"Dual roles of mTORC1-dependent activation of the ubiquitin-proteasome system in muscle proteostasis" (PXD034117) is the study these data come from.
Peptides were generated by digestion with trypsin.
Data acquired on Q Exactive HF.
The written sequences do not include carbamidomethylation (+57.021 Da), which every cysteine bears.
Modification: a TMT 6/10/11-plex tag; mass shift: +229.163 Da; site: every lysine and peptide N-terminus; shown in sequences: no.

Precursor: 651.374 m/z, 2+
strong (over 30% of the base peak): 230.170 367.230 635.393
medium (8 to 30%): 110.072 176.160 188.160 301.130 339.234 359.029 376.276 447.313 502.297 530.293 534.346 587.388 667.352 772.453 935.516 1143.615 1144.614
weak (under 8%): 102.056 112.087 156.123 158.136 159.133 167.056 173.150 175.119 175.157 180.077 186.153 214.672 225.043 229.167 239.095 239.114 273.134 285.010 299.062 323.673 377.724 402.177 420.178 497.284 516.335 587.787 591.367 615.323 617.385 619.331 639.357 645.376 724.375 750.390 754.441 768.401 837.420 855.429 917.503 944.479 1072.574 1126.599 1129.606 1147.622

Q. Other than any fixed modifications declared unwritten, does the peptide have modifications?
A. No.

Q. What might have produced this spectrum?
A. HYHTSAK [0.99]

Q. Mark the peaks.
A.
mz,ion
110.072,imm. H
230.170,intact tag
239.114,int. HT
273.134,int. YH-CO
301.130,int. YH
339.234,a_1
367.230,b_1
376.276,y_1
377.724,y_5-H2O 2+
402.177,int. YHT
447.313,y_2
502.297,a_2
516.335,y_3-H2O
530.293,b_2
534.346,y_3
617.385,y_4-H2O
635.393,y_4
639.357,a_3
667.352,b_3
750.390,b_4-H2O
754.441,y_5-H2O
768.401,b_4
772.453,y_5
837.420,b_5-H2O
855.429,b_5
917.503,y_6-H2O
935.516,y_6

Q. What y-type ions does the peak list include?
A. y1, y2, y3, y4, y5 and y6.

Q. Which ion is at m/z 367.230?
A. Identity of m/z 367.230: b_1 - the first residue (H), charge 1+.